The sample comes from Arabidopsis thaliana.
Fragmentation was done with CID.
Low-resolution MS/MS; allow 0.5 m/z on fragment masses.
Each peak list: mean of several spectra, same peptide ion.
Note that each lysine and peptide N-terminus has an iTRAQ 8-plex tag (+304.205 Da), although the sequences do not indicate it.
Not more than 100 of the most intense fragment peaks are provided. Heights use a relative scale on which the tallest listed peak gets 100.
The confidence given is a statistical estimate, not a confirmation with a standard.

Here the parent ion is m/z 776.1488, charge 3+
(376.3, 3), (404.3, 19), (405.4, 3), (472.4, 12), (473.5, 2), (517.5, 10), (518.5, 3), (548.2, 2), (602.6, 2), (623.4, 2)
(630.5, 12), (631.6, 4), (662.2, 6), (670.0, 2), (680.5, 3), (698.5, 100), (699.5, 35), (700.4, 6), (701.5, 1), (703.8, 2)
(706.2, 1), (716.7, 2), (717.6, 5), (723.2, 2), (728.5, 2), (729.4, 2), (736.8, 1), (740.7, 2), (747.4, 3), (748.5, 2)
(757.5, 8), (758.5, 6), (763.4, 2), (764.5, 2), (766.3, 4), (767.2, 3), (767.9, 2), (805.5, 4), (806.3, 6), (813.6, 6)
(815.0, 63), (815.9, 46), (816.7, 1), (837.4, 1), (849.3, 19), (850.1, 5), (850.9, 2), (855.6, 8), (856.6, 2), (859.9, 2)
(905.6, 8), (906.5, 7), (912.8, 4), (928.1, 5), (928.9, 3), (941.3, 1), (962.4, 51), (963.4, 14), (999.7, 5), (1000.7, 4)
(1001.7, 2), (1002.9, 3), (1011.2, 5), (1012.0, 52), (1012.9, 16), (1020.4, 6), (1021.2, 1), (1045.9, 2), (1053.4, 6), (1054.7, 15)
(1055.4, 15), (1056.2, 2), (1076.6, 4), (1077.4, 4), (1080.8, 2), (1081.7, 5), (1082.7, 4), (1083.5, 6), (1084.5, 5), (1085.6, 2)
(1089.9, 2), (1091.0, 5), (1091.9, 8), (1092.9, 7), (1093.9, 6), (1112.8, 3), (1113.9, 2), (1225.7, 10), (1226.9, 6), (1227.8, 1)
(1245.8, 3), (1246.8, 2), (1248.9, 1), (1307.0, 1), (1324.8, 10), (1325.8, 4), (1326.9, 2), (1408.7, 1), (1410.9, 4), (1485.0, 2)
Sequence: VLISGPPIKDPEALLR
How sure: 99%
Modifications: only the fixed ones
Theoretical neutral mass: 2325.4245 Da
Matched intensity: 50%
Species: Arabidopsis thaliana
Order not shown by the fragments: G5-I8, P11-E12, A13-L14, L15-R16
Fragment annotation:
376.3,a1
404.3,b1
405.4,b1+i
472.4,y4
473.5,y4+i
517.5,b2
518.5,b2+i
623.4,y8^2
630.5,b3
631.6,b3+i
698.5,y6
699.5,y6+i
717.6,b4
757.5,b9^2 or b5-NH3
805.5,y12^2
813.6,y7
815.0,b10^2
849.3,y13^2
905.6,y14^2
928.1,b12^2
962.4,y15^2
1020.4,b14^2
1081.7,b8
1245.8,y8
1246.8,y8+i